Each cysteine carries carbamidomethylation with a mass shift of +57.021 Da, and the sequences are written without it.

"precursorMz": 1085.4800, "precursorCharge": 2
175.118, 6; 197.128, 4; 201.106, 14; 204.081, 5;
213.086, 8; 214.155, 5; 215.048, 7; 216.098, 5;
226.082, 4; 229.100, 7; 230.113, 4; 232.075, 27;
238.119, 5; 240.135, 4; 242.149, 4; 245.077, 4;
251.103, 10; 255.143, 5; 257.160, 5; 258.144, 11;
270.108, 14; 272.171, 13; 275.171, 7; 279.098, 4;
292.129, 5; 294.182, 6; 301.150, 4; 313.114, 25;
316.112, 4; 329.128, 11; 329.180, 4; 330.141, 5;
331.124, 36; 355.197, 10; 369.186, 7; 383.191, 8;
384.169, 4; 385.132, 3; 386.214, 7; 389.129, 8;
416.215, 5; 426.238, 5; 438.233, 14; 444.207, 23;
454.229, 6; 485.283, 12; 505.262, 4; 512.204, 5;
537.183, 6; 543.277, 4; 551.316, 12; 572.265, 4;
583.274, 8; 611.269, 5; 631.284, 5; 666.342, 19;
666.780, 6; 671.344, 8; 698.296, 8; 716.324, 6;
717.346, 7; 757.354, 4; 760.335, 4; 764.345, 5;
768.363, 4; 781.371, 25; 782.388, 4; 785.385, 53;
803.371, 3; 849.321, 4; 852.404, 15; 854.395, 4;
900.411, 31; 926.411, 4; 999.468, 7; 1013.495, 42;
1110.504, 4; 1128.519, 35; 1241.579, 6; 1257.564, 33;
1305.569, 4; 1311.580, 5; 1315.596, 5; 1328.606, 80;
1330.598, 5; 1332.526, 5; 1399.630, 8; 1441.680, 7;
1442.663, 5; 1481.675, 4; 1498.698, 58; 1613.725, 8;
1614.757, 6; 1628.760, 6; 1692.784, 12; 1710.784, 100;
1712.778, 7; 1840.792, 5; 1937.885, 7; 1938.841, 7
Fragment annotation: 1710.784 (y16) | 1328.606 (y12) | 1498.698 (y14) | 785.385 (y7) | 1013.495 (y9) | 1128.519 (y10) | 1257.564 (y11) | 900.411 (y8) | 232.075 (b2) | 270.108 (int PDG) | 201.106 (int PM-28) | 272.171 (y2) | 485.283 (y4) | 1692.784 (y16-18) | 329.128 (b3) | 383.191 (int PDGL) | 671.344 (y6) | 389.129 (int CPM) | 213.086 (int PD) | 1613.725 (y15) | 1441.680 (y13) | 369.186 (y3-17) | 229.100 (int PM) | 386.214 (y3) | 454.229 (int PDGLA) | 175.118 (y1) | 204.081 (a2) | 255.143 (y2-17) | 1311.580 (y12-17) | 1481.675 (y14-17) | 1110.504 (y10-18) | 245.077 (int ED) | 242.149 (int GLA) | 768.363 (y7-17) | 316.112 (int AED)
Proposed peptide: ACPMPDGLAEDIDNGEVNPR (confidence 99%)
Calculated monoisotopic mass: 2168.9467 Da; Precursor error: -0.6 ppm; Explained intensity: 58%; Bond coverage: 17 of 19; Neutral mass: 2168.945 Da

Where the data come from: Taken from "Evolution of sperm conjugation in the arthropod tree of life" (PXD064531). The sample: organism: Cuerna striata; material: spermatostyles (pooled from several males); extract: SDS-PAGE gel slice, in-gel tryptic digest; fraction: gel slice 3. The peptides result from digestion with trypsin. For these measurements the instrument was Orbitrap Fusion Lumos.